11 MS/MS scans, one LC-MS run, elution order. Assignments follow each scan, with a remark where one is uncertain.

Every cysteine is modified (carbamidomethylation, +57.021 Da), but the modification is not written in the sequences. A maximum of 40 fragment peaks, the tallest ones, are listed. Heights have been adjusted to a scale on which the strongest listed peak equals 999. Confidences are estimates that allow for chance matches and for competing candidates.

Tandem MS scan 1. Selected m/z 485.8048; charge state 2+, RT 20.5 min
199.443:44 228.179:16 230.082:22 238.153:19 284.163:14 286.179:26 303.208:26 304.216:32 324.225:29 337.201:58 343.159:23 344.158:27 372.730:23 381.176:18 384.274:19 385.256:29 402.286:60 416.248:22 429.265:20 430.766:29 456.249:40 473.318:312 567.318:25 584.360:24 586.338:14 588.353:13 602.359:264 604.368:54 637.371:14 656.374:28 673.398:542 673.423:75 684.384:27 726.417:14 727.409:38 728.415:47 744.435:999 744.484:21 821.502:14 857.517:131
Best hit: LLAAEAVKR
Confidence: secure, 99%
Elemental formula: C43H79N13O12 | Matched intensity: 78% | Bond coverage: 7 of 8 | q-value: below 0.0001 | Protein match: Parvulin-like PPIase (CCNA_03163, A0A0H3CAX1)
Interpreted peaks: y2 = 303.208, y6^2+ = 337.201, internal AAEA = 343.159, y3-17 = 385.256, y3 = 402.286, y8^2+ = 429.265, y4 = 473.318, y5 = 602.359, y6-17 = 656.374, y6 = 673.398, y7-18 = 726.417, y7-17 = 727.409, y7 = 744.435, y8 = 857.517

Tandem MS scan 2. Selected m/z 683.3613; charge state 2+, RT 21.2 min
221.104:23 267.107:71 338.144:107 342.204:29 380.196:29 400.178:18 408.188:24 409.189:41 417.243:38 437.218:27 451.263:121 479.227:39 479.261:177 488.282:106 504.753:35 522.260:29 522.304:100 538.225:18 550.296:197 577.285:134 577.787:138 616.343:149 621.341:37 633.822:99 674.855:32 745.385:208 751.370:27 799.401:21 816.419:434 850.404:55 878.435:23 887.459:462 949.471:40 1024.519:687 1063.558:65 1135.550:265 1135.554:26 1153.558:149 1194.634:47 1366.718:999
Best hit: VIEHAAEQAIER
Confidence: secure, 99%
Elemental formula: C58H96N18O20 | Matched intensity: 72% | Bond coverage: 9 of 11 | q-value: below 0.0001 | Protein match: Thiol:disulfide interchange protein DsbD (CCNA_00217, A0A0H3C693)
Interpreted peaks: internal EH = 267.107, internal EHA = 338.144, b3 = 342.204, internal IEH = 380.196, y3 = 417.243, a4 = 451.263, b4 = 479.261, y4 = 488.282, a5 = 522.304, b5 = 550.296, y10^2+ = 577.285, y10^2+ 13C = 577.787, y5 = 616.343, b6 = 621.341, y11^2+ = 633.822, precursor-17^2+ = 674.855, y6 = 745.385, y7-17 = 799.401, y7 = 816.419, b8 = 878.435, y8 = 887.459, b9 = 949.471, y9 = 1024.519, y10-18 = 1135.550, y10 = 1153.558

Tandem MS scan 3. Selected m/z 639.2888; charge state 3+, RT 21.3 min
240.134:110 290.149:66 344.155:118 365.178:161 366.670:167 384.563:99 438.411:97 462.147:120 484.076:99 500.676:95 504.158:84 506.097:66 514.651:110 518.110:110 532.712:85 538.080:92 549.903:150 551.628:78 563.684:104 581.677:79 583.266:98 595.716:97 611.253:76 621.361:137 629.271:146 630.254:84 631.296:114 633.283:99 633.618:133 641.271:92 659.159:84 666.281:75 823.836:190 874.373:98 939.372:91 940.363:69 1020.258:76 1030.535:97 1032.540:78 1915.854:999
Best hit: GLVDAEKCEADVHSDDR
Confidence: probable, 90%
Elemental formula: C76H122N24O32S | Matched intensity: 36% | Bond coverage: 4 of 16 | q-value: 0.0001 | Protein match: RNA polymerase sigma-54 factor (rpoN, Q03408)
Interpreted peaks: y2 = 290.149, y5-18 = 611.253, y5 = 629.271, precursor-18^3+ = 633.283, precursor-17^3+ = 633.618, y11^2+ = 666.281, y14^2+ = 823.836, precursor = 1915.854

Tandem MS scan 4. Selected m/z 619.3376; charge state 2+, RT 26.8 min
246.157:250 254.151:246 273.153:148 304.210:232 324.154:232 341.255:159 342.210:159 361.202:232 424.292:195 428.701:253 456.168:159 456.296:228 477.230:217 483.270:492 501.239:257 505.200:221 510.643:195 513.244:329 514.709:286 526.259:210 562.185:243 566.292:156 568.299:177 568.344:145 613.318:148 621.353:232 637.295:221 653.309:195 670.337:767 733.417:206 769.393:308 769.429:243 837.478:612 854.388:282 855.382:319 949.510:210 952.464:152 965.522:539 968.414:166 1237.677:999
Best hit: GSKPVVPPDWR
Confidence: probable, 90%
Elemental formula: C57H88N16O15 | Matched intensity: 36% | Bond coverage: 4 of 10 | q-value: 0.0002 | Protein match: GTP pyrophosphokinase rsh (spoT, A0A0H3C9W6)
Interpreted peaks: b3 = 273.153, y2 = 361.202, internal KPVV = 424.292, y8^2+ = 483.270, b6 = 568.344, y5-17 = 653.309, y5 = 670.337, y6 = 769.393, y8 = 965.522, precursor = 1237.677

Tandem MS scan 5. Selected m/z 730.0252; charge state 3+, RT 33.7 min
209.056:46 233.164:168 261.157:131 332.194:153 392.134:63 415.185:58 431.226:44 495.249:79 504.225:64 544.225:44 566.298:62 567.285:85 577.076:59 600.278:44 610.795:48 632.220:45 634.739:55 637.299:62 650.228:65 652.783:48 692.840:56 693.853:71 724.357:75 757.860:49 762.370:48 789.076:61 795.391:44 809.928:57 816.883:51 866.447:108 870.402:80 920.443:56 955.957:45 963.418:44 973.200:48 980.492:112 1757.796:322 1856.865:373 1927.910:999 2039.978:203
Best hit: FLAVEDEEFKNAQTAGGYAK
Confidence: probable, 90%
Elemental formula: C98H146N24O33 | Matched intensity: 66% | Bond coverage: 9 of 19 | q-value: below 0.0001 | Protein match: NAD(P) transhydrogenase subunit alpha part 1 (CCNA_03414, A0A0H3CC88)
Interpreted peaks: a2 = 233.164, b2 = 261.157, b3 = 332.194, internal AVED = 415.185, y5 = 495.249, y6 = 566.298, y13^2+ = 692.840, precursor-17^3+ = 724.357, y8 = 795.391, y9 = 866.447, y16-18^2+ = 870.402, y18-17^2+ = 955.957, y10 = 980.492, y16 = 1757.796, y17 = 1856.865, y18 = 1927.910

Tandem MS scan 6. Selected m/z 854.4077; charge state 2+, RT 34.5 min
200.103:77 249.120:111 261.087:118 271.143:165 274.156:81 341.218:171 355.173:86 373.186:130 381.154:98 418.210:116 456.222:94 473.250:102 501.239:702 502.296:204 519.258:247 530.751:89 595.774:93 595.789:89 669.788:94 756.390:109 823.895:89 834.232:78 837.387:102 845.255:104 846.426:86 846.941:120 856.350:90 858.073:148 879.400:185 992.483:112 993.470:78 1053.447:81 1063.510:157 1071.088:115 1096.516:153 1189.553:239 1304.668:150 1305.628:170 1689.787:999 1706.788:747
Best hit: QAAFTPDMNTEVEVR
Confidence: probable, 90%
Elemental formula: C72H114N20O26S | Matched intensity: 26% | Bond coverage: 6 of 14 | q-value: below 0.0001 | Protein match: Ligand-binding SRPBCC domain protein (CCNA_03880, A0A0H3IA75)
Interpreted peaks: b2 = 200.103, b3 = 271.143, b4 = 418.210, b5-18 = 501.239, y4 = 502.296, b5 = 519.258, y7 = 846.426, y10 = 1189.553

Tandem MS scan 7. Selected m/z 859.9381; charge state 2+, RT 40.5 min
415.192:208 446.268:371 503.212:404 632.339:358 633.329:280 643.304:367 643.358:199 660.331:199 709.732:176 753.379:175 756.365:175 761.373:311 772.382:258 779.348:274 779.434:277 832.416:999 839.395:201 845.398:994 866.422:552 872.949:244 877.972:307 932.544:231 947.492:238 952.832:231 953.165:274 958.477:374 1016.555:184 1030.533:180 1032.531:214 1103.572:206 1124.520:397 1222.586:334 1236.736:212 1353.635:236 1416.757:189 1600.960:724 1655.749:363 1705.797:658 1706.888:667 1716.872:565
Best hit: IMEELASLAEGETAVR
Confidence: probable, 90%
Elemental formula: C72H123N19O27S | Matched intensity: 25% | Bond coverage: 7 of 15 | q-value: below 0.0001 | Protein match: Uncharacterized protein (CCNA_02774, A0A0H3C9Y6)
Interpreted peaks: y4 = 446.268, b4 = 503.212, y6 = 632.339, b7-18 = 756.365, y7 = 761.373, y8 = 832.416, b9 = 958.477, y10 = 1032.531, y11 = 1103.572

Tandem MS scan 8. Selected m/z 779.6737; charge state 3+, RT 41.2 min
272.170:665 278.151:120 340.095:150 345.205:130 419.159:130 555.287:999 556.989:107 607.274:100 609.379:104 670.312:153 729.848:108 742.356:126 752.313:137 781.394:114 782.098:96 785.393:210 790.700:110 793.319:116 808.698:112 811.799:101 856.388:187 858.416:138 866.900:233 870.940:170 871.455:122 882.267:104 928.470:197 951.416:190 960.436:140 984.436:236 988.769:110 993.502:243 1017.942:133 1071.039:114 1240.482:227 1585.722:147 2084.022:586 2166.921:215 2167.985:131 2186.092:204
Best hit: ATMDWFMGHYIGADADPADPR
Confidence: probable, 90%
Elemental formula: C103H145N27O32S2 | Matched intensity: 44% | Bond coverage: 9 of 20 | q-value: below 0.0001 | Protein match: Acetyl esterase (CCNA_00810, A0A0H3C6L6)
Interpreted peaks: y2 = 272.170, y5^2+ = 278.151, b4 = 419.159, y5 = 555.287, y6 = 670.312, b6 = 752.313, y8 = 856.388, y16^2+ = 866.900, y17-17^2+ = 951.416, y10 = 984.436, b10 = 1240.482, y15 = 1585.722

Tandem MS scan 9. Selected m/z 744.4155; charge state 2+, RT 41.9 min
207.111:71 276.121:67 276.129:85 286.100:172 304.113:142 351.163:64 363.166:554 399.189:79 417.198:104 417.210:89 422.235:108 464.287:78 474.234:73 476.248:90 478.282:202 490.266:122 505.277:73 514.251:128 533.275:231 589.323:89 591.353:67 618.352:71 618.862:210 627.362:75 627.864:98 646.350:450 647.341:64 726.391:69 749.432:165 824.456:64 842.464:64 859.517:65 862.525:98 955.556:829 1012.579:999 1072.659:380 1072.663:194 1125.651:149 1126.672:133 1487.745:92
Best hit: SFQLGPIVGVDVTR
Confidence: secure, 99%
Elemental formula: C67H110N18O20 | Matched intensity: 62% | Bond coverage: 7 of 13 | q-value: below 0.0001 | Protein match: Hybrid CAP effector domain/patatin phospholipase protein (CCNA_02253, A0A0H3C8L6)
Interpreted peaks: a2 = 207.111, b3 = 363.166, b4 = 476.248, y9^2+ = 478.282, y4 = 490.266, a5 = 505.277, b5 = 533.275, y5 = 589.323, y12-18^2+ = 618.352, y12^2+ = 627.362, y12^2+ 13C = 627.864, y6 = 646.350, b7-17 = 726.391, b8-18 = 824.456, b8 = 842.464, y9 = 955.556, y10 = 1012.579, y11 = 1125.651
Apparently also in the isolation window: SSELPLITSTLTVK, charge 2, m/z 744.93; its peaks: b3 = 304.113, b4 = 417.198, b5 = 514.251, y8 = 862.525, y10 = 1072.659

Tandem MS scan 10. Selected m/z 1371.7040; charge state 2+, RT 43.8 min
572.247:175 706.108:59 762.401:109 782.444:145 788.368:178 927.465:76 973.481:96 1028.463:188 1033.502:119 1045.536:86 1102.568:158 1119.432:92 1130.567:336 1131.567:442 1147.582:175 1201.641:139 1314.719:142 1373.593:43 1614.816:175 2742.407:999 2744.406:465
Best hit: FNAANAEAIAAGEVVALPPSSPEFIEK
Confidence: uncertain, 60%
Interpreted peaks: b6-17 = 572.247, y6 = 762.401, b10 = 973.481, y9 = 1033.502, y10 = 1130.567, y10 13C = 1131.567, y12 = 1314.719, precursor = 2742.407

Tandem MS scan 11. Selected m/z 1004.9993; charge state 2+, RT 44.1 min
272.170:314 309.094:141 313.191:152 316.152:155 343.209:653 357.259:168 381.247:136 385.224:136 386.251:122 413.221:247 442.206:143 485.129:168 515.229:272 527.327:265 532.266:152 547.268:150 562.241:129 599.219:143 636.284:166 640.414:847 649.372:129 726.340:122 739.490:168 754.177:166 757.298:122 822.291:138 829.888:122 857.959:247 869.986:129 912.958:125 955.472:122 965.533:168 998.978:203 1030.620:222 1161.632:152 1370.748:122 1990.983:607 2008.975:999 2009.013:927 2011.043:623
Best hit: VMSLDSCADQYVLALAPR
Confidence: probable, 90%
Elemental formula: C86H141N23O28S2 | Matched intensity: 39% | Bond coverage: 7 of 17 | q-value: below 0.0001 | Protein match: ABC-transporter substrate binding protein (CCNA_01249, A0A0H3C630)
Interpreted peaks: y2 = 272.170, internal SLD = 316.152, y3 = 343.209, b4-18 = 413.221, y5 = 527.327, y6 = 640.414, y7 = 739.490, y17^2+ = 955.472, y9 = 1030.620, precursor = 2008.975

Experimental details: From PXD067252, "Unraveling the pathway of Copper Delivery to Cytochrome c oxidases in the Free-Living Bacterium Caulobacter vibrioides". Species: Caulobacter vibrioides NA1000. The sample: strain: NA1000; material: whole cells. Digest: trypsin. The peptides were measured on timsTOF Pro.